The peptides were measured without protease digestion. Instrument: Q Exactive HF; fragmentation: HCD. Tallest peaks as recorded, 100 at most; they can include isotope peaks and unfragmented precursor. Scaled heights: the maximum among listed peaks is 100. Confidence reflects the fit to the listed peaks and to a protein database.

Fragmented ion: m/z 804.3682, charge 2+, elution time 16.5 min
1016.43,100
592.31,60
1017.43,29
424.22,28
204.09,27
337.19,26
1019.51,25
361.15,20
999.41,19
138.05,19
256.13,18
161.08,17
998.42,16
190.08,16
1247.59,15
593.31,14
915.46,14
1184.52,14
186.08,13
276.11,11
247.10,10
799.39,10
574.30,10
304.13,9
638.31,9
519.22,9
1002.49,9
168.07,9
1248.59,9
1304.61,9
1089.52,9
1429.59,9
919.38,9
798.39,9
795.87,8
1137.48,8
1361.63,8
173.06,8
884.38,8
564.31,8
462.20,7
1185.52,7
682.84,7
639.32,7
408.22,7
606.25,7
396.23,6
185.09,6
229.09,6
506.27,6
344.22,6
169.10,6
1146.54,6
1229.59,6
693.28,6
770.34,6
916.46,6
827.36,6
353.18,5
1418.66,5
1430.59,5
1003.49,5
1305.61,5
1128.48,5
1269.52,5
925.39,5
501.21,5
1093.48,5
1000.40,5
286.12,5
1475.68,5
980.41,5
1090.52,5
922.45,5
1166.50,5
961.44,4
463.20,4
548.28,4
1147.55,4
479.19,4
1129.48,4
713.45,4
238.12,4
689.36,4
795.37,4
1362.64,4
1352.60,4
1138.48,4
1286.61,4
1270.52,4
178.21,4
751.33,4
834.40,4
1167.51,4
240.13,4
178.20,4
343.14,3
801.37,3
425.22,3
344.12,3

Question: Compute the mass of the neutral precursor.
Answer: 1606.722 Da, which is the difference m/z − 1.00728 multiplied by 2.

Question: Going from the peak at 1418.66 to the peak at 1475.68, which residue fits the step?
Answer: The difference is 57.02, which corresponds to glycine (G), residue mass 57.02.

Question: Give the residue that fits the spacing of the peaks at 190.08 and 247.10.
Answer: gap=57.02; residue=glycine (G); residue mass=57.02

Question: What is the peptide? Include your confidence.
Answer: SPAPAPAPPESSGTGGGGN, 99%

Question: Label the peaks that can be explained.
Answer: 1016.43 is y12+, 592.31 is b7+, 1017.43 is y12+ iso1, 424.22 is b5+, 337.19 is int. PAPA, 361.15 is y5+, 999.41 is y12-NH3+, 256.13 is b3+, 998.42 is y12-H2O+, 190.08 is y2+, 1247.59 is b14+, 593.31 is b7+ iso1, 915.46 is b10+, 1184.52 is y14+, 247.10 is y3+, 574.30 is b7-H2O+, 304.13 is y4+, 519.22 is y7+, 1002.49 is b11+, 1248.59 is b14+ iso1, 1304.61 is b15+, 1089.52 is b12+, 919.38 is y11+, 1361.63 is b16+, 173.06 is y2-NH3+, 564.31 is a7+, 462.20 is y6+, 1185.52 is y14+ iso1, 606.25 is y8+, 396.23 is a5+, 185.09 is b2+, 229.09 is y3-H2O+, 169.10 is int. PA, 1146.54 is b13+, 1229.59 is b14-H2O+, 693.28 is y9+, 916.46 is b10+ iso1, 353.18 is b4+, 1418.66 is b17+, 1003.49 is b11+ iso1, 1305.61 is b15+ iso1, 501.21 is y7-H2O+, 1000.40 is y12-NH3+ iso1, 286.12 is y4-H2O+, 1475.68 is b18+, 1090.52 is b12+ iso1, 1166.50 is y14-H2O+, 1147.55 is b13+ iso1, 238.12 is b3-H2O+, 689.36 is b8+, 795.37 is precursor-H2O++, 1362.64 is b16+ iso1, 1352.60 is y16+, 1286.61 is b15-H2O+, 1167.51 is y14-H2O+ iso1, 240.13 is int. APA, 425.22 is b5+ iso1, 344.12 is y5-NH3+

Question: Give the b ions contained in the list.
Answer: b2, b3, b4, b5, b7, b8, b10, b11, b12, b13, b14, b15, b16, b17 and b18.